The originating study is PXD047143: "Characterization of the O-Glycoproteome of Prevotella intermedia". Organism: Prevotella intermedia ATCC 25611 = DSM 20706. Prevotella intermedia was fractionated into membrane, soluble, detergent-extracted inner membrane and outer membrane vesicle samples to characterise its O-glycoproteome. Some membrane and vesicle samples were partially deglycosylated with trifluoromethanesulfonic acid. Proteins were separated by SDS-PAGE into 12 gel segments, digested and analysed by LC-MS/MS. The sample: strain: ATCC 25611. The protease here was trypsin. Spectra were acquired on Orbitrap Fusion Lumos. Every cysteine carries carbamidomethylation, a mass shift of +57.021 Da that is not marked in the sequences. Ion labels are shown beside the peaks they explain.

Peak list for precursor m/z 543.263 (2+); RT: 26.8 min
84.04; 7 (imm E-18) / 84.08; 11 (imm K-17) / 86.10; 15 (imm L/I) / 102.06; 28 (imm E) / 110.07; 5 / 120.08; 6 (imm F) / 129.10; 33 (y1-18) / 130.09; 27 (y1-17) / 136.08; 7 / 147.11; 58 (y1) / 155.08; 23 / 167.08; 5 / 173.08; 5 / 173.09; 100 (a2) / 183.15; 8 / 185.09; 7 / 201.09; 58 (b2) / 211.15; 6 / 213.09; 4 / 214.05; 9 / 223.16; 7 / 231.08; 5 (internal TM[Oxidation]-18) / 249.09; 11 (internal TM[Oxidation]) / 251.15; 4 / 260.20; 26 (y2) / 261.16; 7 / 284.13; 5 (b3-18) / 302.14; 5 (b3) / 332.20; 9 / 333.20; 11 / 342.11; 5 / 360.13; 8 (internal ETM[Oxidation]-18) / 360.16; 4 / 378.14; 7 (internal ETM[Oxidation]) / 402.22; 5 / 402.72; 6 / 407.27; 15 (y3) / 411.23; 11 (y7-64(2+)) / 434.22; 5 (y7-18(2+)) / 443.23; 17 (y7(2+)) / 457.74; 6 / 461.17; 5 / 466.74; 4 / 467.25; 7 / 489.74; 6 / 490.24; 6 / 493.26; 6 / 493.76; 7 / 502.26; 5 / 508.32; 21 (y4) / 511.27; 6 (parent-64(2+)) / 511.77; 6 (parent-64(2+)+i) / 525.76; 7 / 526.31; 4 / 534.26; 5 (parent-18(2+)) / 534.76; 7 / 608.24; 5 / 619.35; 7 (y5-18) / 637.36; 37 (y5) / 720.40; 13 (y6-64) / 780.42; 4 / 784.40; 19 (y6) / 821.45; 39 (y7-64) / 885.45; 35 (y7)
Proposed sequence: AETM[Oxidation]ETFLK, firm
Theoretical neutral mass: 1084.5111 Da
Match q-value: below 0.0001
Taxon: Prevotella intermedia
Measured neutral mass: 1084.511 Da